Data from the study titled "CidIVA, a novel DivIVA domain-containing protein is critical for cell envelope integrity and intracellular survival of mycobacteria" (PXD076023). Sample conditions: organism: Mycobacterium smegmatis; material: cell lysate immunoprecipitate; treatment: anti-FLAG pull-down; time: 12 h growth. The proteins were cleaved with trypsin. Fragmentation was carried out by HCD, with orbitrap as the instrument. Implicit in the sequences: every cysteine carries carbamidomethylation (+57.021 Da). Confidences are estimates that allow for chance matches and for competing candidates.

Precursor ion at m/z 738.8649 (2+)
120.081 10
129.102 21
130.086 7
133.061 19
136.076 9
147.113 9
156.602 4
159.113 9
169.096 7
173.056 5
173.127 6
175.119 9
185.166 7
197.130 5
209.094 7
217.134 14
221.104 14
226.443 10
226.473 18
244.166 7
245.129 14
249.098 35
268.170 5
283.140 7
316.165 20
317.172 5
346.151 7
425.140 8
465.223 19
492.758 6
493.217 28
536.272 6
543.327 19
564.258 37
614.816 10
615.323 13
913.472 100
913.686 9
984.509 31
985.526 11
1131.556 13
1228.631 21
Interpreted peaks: 175.12: y1 +R; 543.33: y5; 913.47: y9; 984.51: y10 +A; 492.76: y10(2+); 1228.63: y12 +PF; 614.82: y12(2+); 249.10: b2 +(pyro)-QH; 346.15: b3 +P; 493.22: b4 +F; 564.26: b5 +A; 221.10: a2; 465.22: a4; 169.10: internal AP; 217.13: internal PF-28; 245.13: internal PF; 316.17: internal PFA; 120.08: Imm-F; 615.32: y12(2+) 13C
Hits: {"(pyro)-QHPFAPASDTPGLR": "90%"}
Calculated monoisotopic mass: 1475.7157 Da
Cleavages seen: 6 of 13
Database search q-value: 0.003
Observed mass: 1475.715 Da